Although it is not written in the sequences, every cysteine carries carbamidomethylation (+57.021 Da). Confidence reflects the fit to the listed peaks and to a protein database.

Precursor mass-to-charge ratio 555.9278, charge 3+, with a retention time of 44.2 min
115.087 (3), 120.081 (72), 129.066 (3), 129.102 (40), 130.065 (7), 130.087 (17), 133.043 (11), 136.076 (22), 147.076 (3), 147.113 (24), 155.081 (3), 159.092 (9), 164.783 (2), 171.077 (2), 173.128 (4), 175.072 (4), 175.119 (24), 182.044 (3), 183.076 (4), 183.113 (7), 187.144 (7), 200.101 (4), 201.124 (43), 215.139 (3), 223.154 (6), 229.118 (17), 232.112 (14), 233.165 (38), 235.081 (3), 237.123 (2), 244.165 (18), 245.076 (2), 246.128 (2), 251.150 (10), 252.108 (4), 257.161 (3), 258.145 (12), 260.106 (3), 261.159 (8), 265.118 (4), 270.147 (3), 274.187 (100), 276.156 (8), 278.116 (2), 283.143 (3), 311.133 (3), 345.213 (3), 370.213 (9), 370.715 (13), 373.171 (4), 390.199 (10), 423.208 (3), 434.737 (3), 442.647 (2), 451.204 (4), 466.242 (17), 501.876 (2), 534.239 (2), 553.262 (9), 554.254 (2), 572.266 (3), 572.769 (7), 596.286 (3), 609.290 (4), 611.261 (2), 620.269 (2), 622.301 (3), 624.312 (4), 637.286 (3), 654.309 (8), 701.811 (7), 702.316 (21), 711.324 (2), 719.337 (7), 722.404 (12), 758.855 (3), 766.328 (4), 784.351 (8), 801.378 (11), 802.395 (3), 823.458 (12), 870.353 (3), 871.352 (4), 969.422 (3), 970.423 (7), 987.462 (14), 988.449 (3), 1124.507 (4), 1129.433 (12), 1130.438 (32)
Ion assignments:
- y1 +K, 147.113
- y2 +E, 276.156
- y3 +N, 390.199
- y4 +Y, 553.262
- y5 +T, 654.309
- y6 +F, 801.378
- y7 +W, 987.462
- y8 +H, 1124.507
- y11++ +AQN, 719.337
- b2 +VE, 229.118
- y1-H2O, 129.102
- y1-NH3, 130.087
- y2-H2O, 258.145
- y3-NH3, 373.171
- y5-NH3, 637.286
- y6-NH3, 784.351
- y7-NH3, 970.423
- y8-NH3++, 554.254
- a2, 201.124
- int AQNH, 451.204
- int HWFT, 572.266
- immonium F, 120.081
- immonium Y, 136.076
- immonium W, 159.092
Peptide candidates:
1) VEAQNHWFTYNEK (very strong, 99%)
PTMs: none; Molecular formula: C76H104N20O23; Calculated mass: 1664.7583 Da; Mass error: +1.9 ppm; Intensity explained: 40%; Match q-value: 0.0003; Taxon: Dreissena polymorpha; Observed mass: 1664.762 Da

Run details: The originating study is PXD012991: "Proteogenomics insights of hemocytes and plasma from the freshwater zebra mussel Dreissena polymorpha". Sample from Dreissena polymorpha. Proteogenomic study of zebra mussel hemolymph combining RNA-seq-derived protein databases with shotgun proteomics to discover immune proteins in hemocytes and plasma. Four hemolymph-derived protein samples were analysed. Enzyme: trypsin. The mass spectrometer was Q Exactive.